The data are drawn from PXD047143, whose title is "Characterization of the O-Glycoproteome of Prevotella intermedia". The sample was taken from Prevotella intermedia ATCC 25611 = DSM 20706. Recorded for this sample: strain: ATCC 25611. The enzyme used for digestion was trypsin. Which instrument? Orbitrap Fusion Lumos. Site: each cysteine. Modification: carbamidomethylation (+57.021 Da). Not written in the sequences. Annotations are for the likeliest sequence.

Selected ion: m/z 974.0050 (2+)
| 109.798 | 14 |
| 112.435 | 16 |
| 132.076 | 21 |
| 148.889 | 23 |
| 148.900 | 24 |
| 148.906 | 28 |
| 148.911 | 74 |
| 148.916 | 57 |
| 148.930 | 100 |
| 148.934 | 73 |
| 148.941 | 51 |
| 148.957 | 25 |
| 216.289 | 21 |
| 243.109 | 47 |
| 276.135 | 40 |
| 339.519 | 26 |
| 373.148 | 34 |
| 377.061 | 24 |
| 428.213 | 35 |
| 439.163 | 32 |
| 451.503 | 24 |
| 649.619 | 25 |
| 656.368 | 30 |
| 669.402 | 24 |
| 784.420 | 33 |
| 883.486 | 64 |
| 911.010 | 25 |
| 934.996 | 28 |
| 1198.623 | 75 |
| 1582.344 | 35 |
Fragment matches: 428.213 is b5, 669.402 is b7 +IK, 784.420 is b8 +D, 883.486 is b9 +V, 1198.623 is b12 +LSD, 656.368 is b13²⁺ +I, 276.135 is y2-H2O
Rank 1: AAGLDIKDVLSDIVENQF (high, 90%)
Modified residues: none
Molecular formula: C86H139N21O30
Monoisotopic mass: 1945.9997 Da
Bond coverage: 6 of 17
From protein: D-alanine--D-alanine ligase (ddl, A0A2A6EHN2)
Residues: 314-331
Organism: Prevotella intermedia
Stretches of unproven order: A1-D5, I6-K7, L10-D12, V14-F18